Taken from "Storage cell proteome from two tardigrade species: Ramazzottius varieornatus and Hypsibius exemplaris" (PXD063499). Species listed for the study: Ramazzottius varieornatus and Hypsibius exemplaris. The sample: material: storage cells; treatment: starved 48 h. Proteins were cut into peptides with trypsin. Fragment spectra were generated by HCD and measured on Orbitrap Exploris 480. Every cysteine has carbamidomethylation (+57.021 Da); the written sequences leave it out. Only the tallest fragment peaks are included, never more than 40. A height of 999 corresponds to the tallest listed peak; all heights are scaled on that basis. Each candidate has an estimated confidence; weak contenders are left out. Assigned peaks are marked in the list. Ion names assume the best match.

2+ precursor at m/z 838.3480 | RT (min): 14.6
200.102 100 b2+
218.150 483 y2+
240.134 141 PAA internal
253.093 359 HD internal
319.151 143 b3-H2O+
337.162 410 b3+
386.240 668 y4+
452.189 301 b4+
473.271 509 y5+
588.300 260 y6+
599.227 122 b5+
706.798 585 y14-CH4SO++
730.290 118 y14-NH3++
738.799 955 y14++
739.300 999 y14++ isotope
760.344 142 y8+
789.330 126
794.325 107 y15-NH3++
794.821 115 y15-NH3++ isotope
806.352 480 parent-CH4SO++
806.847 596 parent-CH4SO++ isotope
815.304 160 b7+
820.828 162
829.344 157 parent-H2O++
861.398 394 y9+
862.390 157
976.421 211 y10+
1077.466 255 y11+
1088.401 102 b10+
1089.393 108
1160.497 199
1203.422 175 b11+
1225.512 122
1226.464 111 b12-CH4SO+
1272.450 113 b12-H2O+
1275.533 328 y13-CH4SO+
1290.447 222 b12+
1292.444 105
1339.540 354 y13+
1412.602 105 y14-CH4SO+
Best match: AQHDM[+15.9949]TDTGDDSPAAK 99%
Calculated monoisotopic mass: 1674.6791 Da; Matched intensity: 91%; Bonds covered: 11 of 15; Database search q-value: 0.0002; Protein: Uncharacterized protein (RvY_14284-1, A0A1D1VQT6); Position in protein: 31-46; Organism: Ramazzottius varieornatus; Order not shown by the fragments: A1-Q2, G9-D10, P13-A14, A15-K16